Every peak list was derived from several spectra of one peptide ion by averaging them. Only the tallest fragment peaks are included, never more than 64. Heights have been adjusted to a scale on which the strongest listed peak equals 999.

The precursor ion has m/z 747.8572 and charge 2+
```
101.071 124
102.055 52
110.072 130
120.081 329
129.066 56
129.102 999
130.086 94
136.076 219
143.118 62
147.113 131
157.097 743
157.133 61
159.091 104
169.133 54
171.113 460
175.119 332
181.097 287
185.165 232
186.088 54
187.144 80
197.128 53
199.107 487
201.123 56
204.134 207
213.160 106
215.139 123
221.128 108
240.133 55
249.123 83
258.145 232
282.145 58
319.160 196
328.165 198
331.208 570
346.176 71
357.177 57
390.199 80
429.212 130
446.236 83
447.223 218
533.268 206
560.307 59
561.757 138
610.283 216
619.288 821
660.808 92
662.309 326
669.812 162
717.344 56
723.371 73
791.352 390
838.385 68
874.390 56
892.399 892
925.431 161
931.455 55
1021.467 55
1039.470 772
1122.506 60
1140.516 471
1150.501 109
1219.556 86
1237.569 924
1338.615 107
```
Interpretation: [+43.0058]-ITPTFTEESDGVR (confident)
Chemical formula: C63H99N17O25 | Share of listed intensity explained: 79% | Source protein: UPF0381 protein YfcZ (yfcZ, P0AD33) | Position in protein: 61-73
Peak labels:
  175.119 y1 +R
  331.208 y3 +GV
  446.236 y4 +D
  533.268 y5 +S
  662.309 y6 +E
  791.352 y7 +E
  892.399 y8 +T
  1039.470 y9 +F
  1140.516 y10 +T
  1237.569 y11 +P
  619.288 y11 2+
  1338.615 y12 +T
  669.812 y12 2+
  157.097 b1 +[+43.0058]-I
  258.145 b2 +T
  429.212 y4-NH3
  874.390 y8-H2O
  1021.467 y9-H2O
  1122.506 y10-H2O
  561.757 y10-H2O 2+
  1219.556 y11-H2O
  610.283 y11-H2O 2+
  660.808 y12-H2O 2+
  240.133 b2-H2O
  129.102 a1
  171.113 TP-CO internal
  181.097 TP-H2O internal
  199.107 TP internal
  221.128 TF-CO internal
  249.123 TF internal
  328.165 PTF-H2O internal
  346.176 PTF internal
  447.223 TPTF internal
  102.055 imm(E)
  120.081 imm(F)

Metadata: The sample under study is from Escherichia coli. Note that fragmentation was by HCD.